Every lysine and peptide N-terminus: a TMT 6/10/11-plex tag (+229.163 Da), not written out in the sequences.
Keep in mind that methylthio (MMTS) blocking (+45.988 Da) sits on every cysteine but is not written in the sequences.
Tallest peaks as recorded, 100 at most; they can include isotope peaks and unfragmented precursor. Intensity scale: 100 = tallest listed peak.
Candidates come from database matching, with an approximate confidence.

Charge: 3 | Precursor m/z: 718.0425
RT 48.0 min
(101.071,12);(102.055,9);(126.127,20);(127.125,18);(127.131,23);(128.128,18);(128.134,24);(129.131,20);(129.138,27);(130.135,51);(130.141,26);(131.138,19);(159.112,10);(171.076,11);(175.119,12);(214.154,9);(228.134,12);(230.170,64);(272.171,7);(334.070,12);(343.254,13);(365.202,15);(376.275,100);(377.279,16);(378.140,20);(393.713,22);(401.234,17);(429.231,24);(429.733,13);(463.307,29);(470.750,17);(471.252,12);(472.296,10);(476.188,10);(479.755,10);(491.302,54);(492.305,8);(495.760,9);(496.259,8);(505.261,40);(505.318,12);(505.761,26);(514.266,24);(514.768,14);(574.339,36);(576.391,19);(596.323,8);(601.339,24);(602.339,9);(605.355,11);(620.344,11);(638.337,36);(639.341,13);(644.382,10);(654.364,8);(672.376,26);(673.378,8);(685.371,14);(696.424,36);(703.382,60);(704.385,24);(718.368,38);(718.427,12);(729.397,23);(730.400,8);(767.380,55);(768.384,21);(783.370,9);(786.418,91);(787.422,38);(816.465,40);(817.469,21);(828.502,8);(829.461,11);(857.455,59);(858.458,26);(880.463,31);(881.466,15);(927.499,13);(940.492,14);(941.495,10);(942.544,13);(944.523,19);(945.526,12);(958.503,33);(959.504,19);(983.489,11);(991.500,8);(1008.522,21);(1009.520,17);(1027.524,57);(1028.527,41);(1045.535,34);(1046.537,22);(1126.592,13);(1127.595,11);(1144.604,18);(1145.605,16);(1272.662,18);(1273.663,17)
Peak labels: 376.275 [y1], 491.302 [y2], 638.337 [y3], 767.380 [y4], 880.463 [y5], 1008.522 [y6], 343.254 [b1], 472.296 [b2], 601.339 [b3], 672.376 [b4], 729.397 [b5], 786.418 [b6], 857.455 [b7], 958.503 [b8], 1045.535 [b9], 1144.604 [b10], 1272.662 [b11], 574.339 [y3-CH4SO], 703.382 [y4-CH4SO], 816.465 [y5-CH4SO], 944.523 [y6-CH4SO], 991.500 [y6-NH3], 495.760 [y6-H2O(2+)], 654.364 [b4-H2O], 940.492 [b8-H2O], 1027.524 [b9-H2O], 1126.592 [b10-H2O], 644.382 [a4], 829.461 [a7], 228.134 [internal VQ], 101.071 [immonium Q], 102.055 [immonium E], 230.170 [tag ion], 126.127 [reporter ion], 127.125 [reporter ion], 127.131 [reporter ion], 128.128 [reporter ion], 128.134 [reporter ion], 129.131 [reporter ion], 129.138 [reporter ion], 130.135 [reporter ion], 130.141 [reporter ion], 131.138 [reporter ion], 377.279 [y1 13C], 492.305 [y2 13C], 496.259 [y6-H2O(2+) 13C], 602.339 [b3 13C], 639.341 [y3 13C], 673.378 [b4 13C], 704.385 [y4-CH4SO 13C], 730.400 [b5 13C], 768.384 [y4 13C], 787.422 [b6 13C], 817.469 [y5-CH4SO 13C], 858.458 [b7 13C], 881.466 [y5 13C], 941.495 [b8-H2O 13C], 945.526 [y6-CH4SO 13C], 959.504 [b8 13C], 1009.520 [y6 13C], 1028.527 [b9-H2O 13C], 1046.537 [b9 13C], 1127.595 [b10-H2O 13C], 1145.605 [b10 13C], 1273.663 [b11 13C]
Possible identities: {"LEEAGGATSVQIEM[+15.9949]N[+0.9840]K": "99%"}
PTMs: oxidation on M14 and deamidation on N15 | Calculated mass: 2151.1135 Da | Precursor error: -3.6 ppm | Bonds covered: 15 of 15 | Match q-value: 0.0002 | Observed mass: 2151.106 Da

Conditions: Organism(s): Mus musculus. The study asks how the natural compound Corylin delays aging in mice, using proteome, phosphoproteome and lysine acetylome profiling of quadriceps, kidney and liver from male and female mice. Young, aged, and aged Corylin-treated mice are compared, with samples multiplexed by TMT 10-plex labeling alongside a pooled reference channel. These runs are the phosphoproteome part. Experimental condition: strain: C57BL/6J; material: quadriceps muscle; extract: TiO2 phosphopeptide enrichment (acetyl-lysine flow-through); sex: female; mixed groups: young, aged, aged + Corylin, pooled reference. Digested with trypsin. The peptides were measured on Orbitrap Fusion Lumos.